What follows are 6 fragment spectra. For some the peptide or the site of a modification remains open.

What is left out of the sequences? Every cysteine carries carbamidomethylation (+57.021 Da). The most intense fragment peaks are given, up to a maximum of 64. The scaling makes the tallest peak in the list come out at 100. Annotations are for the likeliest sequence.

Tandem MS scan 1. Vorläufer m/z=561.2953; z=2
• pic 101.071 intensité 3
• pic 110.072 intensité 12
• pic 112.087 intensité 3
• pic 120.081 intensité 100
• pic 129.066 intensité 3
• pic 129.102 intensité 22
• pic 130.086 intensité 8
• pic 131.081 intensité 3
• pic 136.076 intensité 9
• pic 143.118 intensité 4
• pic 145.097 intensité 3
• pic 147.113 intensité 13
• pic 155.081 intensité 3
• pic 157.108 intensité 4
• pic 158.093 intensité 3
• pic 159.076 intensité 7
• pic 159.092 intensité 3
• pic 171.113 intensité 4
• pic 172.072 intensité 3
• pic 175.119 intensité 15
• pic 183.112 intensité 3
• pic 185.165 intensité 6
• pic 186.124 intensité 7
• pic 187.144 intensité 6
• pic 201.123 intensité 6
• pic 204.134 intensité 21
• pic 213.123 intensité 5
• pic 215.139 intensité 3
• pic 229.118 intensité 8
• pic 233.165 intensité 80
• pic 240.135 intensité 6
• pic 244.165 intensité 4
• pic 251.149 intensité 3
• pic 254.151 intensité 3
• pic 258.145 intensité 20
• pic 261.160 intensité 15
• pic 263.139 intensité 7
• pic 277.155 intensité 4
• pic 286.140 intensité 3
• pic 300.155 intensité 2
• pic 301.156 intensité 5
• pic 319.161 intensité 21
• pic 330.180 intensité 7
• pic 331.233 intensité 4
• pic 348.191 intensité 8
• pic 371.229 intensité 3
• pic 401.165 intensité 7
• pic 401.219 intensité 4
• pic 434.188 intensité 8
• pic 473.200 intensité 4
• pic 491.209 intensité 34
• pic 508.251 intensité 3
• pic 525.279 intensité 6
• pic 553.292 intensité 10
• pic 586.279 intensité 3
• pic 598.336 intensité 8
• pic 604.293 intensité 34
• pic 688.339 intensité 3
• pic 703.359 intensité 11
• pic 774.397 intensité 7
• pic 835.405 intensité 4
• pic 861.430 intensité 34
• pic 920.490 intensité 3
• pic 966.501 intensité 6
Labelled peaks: y1 +K at 147.11, y2 +G at 204.13, y3 +N(deam) at 319.16, y4 +D at 434.19, y5 +G at 491.21, y6 +L at 604.29, y7 +V at 703.36, y8 +A at 774.40, y9 +S at 861.43, b2 +FI at 261.16, b3 +S at 348.19, y1-H2O at 129.10, y1-NH3 at 130.09, y2-H2O at 186.12, y5-H2O at 473.20, y6-H2O at 586.28, b3-H2O at 330.18, b4-H2O at 401.22, a2 at 233.17, int(SA-CO) at 131.08, int(AV-CO) at 143.12, int(SA) at 159.08, int(AV) at 171.11, int(IS-H2O) at 183.11, int(IS) at 201.12, int(SAV-H2O) at 240.14, int(SAV) at 258.15, int(LGD) at 286.14, int(ISAV) at 371.23, int(LGDN(deam)) at 401.17, imm F at 120.08
Best candidate: FISAVLGDN(deam)GK [99%]
PTMs: deamidation on N9; Precursor error: -0.3 ppm; Matched intensity: 75%; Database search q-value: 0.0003; Protein's organism: Neurospora crassa

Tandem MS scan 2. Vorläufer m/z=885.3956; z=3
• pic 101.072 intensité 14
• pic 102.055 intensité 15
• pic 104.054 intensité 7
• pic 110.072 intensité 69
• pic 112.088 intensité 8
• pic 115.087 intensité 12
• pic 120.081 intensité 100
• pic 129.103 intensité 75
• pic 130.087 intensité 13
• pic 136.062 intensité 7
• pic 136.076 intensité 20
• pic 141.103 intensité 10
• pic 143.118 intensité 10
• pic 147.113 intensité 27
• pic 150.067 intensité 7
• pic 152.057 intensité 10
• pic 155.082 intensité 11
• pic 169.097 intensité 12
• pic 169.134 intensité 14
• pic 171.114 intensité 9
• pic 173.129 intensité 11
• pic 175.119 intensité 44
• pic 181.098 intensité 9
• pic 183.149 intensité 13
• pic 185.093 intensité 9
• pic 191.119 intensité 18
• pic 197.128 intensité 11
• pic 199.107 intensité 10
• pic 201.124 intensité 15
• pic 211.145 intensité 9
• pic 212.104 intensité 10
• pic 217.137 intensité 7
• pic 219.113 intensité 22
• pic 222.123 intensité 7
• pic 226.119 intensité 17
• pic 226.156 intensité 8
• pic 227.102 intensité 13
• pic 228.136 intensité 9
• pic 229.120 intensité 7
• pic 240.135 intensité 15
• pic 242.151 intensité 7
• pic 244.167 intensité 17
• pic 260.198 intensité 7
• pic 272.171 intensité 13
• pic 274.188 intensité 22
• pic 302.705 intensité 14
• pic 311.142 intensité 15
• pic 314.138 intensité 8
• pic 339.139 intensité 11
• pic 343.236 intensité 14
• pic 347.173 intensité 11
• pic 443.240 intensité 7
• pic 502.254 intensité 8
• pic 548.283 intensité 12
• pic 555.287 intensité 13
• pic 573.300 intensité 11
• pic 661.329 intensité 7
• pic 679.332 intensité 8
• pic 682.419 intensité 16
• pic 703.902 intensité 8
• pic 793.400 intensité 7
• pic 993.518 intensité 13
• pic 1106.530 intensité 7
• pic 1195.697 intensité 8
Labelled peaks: y1 +K at 147.11, y2 +P at 244.17, y3++ +H at 191.12, b2 +LG at 171.11, b4++ +EH at 219.11, b6 +EL at 679.33, y1-H2O at 129.10, y1-NH3 at 130.09, y2-H2O at 226.16, b6-H2O at 661.33, b11-H2O at 1106.53, a2 at 143.12, imm E at 102.06, imm H at 110.07
Best candidate: LGEHELSVTSASGEHADS(ph)GDNVHPK selected as M+1 [25%]; else LGEHELSVTSAS(ph)GEHADSGDNVHPK selected as M+1 [5%]; else LGEHELSVTS(ph)ASGEHADSGDNVHPK selected as M+1 [5%]; else LGEHELS(ph)VTSASGEHADSGDNVHPK selected as M+1 [5%]; else other [60%]

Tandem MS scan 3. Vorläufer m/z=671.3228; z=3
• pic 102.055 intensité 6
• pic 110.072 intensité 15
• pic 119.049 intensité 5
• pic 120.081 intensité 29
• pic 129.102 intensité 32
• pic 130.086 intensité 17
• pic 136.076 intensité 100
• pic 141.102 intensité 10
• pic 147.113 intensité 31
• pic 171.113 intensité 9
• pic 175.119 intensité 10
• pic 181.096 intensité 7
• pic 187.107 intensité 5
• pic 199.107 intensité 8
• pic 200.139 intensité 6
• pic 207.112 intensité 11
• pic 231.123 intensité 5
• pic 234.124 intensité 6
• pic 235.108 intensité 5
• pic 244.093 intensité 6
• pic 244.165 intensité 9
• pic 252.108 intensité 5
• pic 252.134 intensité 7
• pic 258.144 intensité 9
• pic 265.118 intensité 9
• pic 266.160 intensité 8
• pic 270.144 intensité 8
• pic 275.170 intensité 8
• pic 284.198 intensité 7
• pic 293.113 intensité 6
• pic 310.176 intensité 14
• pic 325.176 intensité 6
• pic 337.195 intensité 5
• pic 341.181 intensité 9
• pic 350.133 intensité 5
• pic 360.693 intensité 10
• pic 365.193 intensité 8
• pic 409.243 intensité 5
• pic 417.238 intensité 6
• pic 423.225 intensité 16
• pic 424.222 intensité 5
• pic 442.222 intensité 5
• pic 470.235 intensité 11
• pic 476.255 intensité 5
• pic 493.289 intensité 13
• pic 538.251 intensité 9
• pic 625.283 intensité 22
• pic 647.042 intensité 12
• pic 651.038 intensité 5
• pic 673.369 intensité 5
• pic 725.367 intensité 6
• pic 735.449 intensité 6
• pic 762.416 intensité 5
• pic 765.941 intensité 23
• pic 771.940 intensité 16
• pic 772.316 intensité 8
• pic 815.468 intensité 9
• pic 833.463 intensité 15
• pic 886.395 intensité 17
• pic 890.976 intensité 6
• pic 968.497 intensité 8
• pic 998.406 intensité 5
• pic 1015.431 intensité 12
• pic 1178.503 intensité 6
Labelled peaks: y1 +K at 147.11, y3 +FE at 423.23, y4 +D at 538.25, y5 +S at 625.28, y7 +NF at 886.40, y8 +E at 1015.43, y9 +Y at 1178.50, b2 +KH at 266.16, b4 +NI at 493.29, b8 at 833.46, b8++ at 417.24, y1-H2O at 129.10, y1-NH3 at 130.09, y2-H2O at 258.14, y8-NH3 at 998.41, b6-H2O++ at 337.20, int(PT-CO) at 171.11, int(PT-H2O) at 181.10, int(PT) at 199.11, int(AY-CO) at 207.11, int(AY) at 235.11, int(EN) at 244.09, int(HN) at 252.11, int(PTA-H2O) at 252.13, int(YE-CO) at 265.12, int(PTA) at 270.14, int(YE) at 293.11, int(PTAA) at 341.18, int(FSD) at 350.13, int(HNI) at 365.19, imm E at 102.06, imm H at 110.07, imm F at 120.08, imm Y at 136.08
Best candidate: KHNIPTAAYENFSDFEK selected as M+1 [99%]
PTMs: none; Matched intensity: 67%; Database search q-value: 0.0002; Protein's organism: Neurospora crassa

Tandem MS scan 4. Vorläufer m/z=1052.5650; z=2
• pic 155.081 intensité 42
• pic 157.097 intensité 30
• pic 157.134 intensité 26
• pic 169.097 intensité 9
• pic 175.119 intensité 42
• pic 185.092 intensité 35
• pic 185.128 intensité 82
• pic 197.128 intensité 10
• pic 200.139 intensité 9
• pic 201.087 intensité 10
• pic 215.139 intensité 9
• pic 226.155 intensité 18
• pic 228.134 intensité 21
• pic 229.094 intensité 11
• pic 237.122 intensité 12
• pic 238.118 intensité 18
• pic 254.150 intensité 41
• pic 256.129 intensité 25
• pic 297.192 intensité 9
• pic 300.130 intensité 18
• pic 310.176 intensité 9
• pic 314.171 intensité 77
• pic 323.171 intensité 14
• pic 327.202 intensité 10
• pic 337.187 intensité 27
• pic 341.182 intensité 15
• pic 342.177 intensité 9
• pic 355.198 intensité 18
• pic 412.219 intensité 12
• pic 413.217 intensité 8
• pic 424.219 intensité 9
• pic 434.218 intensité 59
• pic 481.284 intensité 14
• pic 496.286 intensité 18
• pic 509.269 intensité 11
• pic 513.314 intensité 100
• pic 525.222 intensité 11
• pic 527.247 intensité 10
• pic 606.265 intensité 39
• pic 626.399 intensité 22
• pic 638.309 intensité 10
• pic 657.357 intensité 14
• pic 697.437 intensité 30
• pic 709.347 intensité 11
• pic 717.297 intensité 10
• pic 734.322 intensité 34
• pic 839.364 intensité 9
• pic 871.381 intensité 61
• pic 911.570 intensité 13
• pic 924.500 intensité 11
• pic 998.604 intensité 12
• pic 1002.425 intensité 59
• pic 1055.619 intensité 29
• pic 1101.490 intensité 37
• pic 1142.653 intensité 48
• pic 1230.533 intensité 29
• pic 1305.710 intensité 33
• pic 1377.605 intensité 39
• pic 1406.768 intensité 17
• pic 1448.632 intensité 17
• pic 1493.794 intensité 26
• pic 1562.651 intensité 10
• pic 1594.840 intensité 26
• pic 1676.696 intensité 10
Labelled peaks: y1 +R at 175.12, y4 +PIQ at 513.31, y5 +L at 626.40, y6 +A at 697.44, y8 +TI at 911.57, y9 +S at 998.60, y10 +G at 1055.62, y11 +S at 1142.65, y12 +Y at 1305.71, y13 +T at 1406.77, y14 +S at 1493.79, y15 +T at 1594.84, y18++ +PGV at 924.50, b2 +SP at 185.09, b3 +A at 256.13, b6 +PGV at 509.27, y4-NH3 at 496.29, b3-H2O at 238.12, a2 at 157.10, a3 at 228.13, int(PGV) at 254.15, int(PAPG) at 323.17, int(PGVT) at 355.20
Best candidate: SPAPGVTSTYSGSTIALPIQR selected as M+1 [99%]
PTMs: none; Matched intensity: 41%; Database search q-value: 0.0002; Protein's organism: Neurospora crassa

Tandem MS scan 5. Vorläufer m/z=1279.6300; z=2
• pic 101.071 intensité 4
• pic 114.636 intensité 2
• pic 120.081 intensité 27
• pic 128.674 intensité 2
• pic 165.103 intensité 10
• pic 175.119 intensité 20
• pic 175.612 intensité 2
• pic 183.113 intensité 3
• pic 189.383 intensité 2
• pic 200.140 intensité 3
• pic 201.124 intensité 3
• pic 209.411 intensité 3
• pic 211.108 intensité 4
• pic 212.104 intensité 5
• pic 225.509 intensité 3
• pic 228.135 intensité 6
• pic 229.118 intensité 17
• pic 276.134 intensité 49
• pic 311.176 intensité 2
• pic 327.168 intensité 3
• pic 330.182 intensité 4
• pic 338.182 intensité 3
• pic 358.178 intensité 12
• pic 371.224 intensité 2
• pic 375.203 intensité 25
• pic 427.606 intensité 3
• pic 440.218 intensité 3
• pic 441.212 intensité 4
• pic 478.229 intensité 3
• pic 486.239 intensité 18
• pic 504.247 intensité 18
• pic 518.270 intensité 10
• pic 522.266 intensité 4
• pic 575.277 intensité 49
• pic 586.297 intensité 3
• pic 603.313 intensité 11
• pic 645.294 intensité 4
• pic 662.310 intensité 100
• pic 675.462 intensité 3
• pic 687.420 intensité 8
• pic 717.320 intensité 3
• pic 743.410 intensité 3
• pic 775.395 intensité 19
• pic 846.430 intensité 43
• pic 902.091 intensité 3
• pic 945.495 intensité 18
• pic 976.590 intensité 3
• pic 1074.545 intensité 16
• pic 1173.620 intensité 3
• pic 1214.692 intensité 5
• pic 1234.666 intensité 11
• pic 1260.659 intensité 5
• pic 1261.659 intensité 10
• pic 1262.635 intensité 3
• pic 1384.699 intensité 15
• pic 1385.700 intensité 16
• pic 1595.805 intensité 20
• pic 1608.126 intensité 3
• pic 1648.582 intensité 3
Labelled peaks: y1 +R at 175.12, y4 +SSE at 478.23, y5 +P at 575.28, y6 +S at 662.31, y7 +I at 775.40, y8 +A at 846.43, y9 +V at 945.50, y10 +E at 1074.55, y11 +V at 1173.62, y13 +PN at 1384.70, y15 +PN at 1595.81, b2 +EV at 229.12, b4 +FQ at 504.25, b5 +V at 603.31, b2-H2O at 211.11, b3-H2O at 358.18, b4-H2O at 486.24, a2 at 201.12, int(QV-CO) at 200.14, int(PN) at 212.10, int(QV) at 228.14, int(FQ) at 276.13, int(VFQ) at 375.20, int(PNPNV) at 522.27, imm Q at 101.07, imm F at 120.08, y13 isotope at 1385.70
Best candidate: EVFQVQSGSPNPNVEVAISPSSER selected as M+1 [98%]
PTMs: none; Matched intensity: 80%; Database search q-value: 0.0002; Protein's organism: Neurospora crassa

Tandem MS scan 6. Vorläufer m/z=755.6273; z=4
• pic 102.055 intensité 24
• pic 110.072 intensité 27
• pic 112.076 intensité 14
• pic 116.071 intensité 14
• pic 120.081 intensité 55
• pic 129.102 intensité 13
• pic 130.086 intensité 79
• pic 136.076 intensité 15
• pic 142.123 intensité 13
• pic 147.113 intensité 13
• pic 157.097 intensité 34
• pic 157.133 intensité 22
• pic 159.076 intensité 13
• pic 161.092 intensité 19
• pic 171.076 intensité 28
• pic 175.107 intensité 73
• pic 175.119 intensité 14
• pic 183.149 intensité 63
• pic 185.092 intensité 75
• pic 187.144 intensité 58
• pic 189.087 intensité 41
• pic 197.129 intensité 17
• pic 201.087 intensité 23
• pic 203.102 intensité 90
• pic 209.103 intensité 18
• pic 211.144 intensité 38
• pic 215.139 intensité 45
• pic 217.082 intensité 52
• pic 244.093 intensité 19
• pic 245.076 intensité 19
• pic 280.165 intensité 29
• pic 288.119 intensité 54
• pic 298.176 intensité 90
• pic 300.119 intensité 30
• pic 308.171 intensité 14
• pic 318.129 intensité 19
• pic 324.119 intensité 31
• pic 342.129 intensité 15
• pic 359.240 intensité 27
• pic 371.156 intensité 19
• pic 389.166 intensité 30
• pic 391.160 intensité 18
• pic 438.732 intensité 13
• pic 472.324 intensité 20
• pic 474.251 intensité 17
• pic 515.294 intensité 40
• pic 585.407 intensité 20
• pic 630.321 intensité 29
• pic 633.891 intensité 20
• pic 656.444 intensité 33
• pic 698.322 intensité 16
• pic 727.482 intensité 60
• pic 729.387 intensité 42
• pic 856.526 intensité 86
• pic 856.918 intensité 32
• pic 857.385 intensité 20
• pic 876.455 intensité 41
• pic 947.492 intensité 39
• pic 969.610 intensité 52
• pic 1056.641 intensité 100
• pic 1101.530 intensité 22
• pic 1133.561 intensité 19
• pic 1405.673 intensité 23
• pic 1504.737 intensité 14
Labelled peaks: y1 +K at 147.11, y4 +RPD at 515.29, y5 +D at 630.32, y6 +V at 729.39, y7 +F at 876.46, y7++ at 438.73, y8 +A at 947.49, y8++ at 474.25, y10 +GE at 1133.56, y13 +GNT at 1405.67, y14 +V at 1504.74, y16++ +HA at 856.92, y20++ at 1101.53, b2 +TT at 203.10, y1-H2O at 129.10, y1-NH3 at 130.09, b2-H2O at 185.09, b3-H2O at 298.18, a2 at 175.11, int(SEA) at 288.12, int(TSE-H2O) at 300.12, int(VHA) at 308.17, int(TSE) at 318.13, int(TSEA) at 389.17, int(NEF) at 391.16, imm E at 102.06, imm H at 110.07, imm F at 120.08
Best candidate: TTITSEAINEFVHAVGNTGEAFVDRPDK selected as M+1 [90%]
PTMs: none; Matched intensity: 48%; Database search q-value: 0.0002; Protein's organism: Neurospora crassa

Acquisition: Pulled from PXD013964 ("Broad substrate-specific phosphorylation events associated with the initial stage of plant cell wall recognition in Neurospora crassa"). Organism of origin: Neurospora crassa. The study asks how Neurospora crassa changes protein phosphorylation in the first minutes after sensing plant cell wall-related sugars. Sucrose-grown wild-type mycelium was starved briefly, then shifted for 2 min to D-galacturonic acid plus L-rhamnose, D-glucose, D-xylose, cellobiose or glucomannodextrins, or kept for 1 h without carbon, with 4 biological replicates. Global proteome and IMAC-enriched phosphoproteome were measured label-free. The digest was prepared with trypsin. For these measurements the instrument was Q Exactive.